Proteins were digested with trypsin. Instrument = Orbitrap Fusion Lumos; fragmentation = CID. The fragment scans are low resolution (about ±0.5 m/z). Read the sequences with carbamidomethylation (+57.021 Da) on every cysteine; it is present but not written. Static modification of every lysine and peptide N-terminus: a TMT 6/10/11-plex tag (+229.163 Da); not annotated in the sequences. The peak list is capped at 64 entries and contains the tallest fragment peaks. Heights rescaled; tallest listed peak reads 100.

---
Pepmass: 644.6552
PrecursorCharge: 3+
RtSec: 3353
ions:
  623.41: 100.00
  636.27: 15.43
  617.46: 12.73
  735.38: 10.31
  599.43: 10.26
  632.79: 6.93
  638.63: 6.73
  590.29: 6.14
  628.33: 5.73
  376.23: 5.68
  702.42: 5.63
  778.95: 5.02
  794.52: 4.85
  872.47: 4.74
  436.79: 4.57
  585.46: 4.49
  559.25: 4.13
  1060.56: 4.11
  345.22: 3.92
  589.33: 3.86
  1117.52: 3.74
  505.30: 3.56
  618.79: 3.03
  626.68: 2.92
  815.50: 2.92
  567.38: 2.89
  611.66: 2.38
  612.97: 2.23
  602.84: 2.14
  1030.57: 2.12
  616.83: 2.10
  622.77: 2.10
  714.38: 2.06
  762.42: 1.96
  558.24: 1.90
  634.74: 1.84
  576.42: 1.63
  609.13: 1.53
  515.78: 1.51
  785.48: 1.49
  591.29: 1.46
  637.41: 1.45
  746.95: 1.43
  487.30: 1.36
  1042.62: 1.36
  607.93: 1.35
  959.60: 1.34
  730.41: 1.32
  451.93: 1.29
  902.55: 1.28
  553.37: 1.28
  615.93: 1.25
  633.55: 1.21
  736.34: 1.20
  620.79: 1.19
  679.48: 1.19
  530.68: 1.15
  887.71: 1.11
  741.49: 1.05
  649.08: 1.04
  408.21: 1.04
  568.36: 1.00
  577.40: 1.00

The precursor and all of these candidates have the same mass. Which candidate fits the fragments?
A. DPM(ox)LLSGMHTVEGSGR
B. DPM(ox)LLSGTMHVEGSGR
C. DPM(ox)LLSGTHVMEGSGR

The answer is C. Match counts for b and y ions: 17 for A, 21 for B and 24 for C.

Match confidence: near certain
Peaks accounted for:
636.27	y6+
735.38	y7+
599.43	b9++
376.23	y4+
702.42	b4+
778.95	b12++
794.52	y15++
872.47	y8+
436.79	y8++
559.25	y11++
1060.56	b8+
345.22	b1+
589.33	b3+
1117.52	y11+
505.30	y5+
815.50	b5+
1030.57	y10+
714.38	b11++
637.41	y6+ iso1
736.34	y7+ iso1